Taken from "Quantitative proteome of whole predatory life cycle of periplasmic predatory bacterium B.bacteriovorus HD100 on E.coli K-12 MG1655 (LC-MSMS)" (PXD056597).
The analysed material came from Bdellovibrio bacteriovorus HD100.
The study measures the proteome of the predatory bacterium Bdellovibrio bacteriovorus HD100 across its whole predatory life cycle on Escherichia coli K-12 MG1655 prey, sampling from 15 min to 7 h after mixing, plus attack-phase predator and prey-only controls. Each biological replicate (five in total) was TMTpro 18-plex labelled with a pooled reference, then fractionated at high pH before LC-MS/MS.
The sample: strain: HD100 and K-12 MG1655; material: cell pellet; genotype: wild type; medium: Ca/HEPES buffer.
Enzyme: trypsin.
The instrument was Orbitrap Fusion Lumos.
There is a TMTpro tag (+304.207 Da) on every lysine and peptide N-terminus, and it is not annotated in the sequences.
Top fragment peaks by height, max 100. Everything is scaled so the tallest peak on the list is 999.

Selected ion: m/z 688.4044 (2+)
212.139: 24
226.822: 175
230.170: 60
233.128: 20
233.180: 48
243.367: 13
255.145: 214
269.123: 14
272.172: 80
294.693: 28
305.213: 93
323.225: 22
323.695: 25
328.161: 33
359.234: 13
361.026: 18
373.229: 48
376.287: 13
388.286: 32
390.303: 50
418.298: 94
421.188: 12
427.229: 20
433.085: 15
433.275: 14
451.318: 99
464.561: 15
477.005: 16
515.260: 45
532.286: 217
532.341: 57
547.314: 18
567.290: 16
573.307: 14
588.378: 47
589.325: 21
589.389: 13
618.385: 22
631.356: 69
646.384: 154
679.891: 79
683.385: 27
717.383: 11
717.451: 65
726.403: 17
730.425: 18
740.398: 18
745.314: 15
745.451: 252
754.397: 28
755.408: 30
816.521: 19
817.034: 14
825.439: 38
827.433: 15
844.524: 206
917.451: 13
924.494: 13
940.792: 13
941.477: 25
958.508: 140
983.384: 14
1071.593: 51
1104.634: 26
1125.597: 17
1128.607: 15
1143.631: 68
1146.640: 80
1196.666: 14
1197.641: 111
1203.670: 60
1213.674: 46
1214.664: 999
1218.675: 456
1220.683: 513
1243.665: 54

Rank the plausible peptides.
LNNVVPYPR
Probability: 99%

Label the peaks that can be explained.
272.172: y2
532.286: y4
631.356: y5
730.425: y6
958.508: y8
418.298: b1
532.341: b2
646.384: b3
745.451: b4
844.524: b5
1104.634: b7
255.145: y2-NH3
515.260: y4-NH3
827.433: y7-NH3
941.477: y8-NH3
390.303: a1
618.385: a3
816.521: a5
679.891: parent-NH3(2+)
328.161: internal NNV
427.229: internal NNVV
305.213: cleaved tag

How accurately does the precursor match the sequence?
A theoretical m/z of 688.4045 puts the error at -0.1 ppm.

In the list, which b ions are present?
b1, b2, b3, b4, b5 and b7.

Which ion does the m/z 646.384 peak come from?
m/z 646.384 represents b3, namely the first 3 residues (LNN), charge 1+.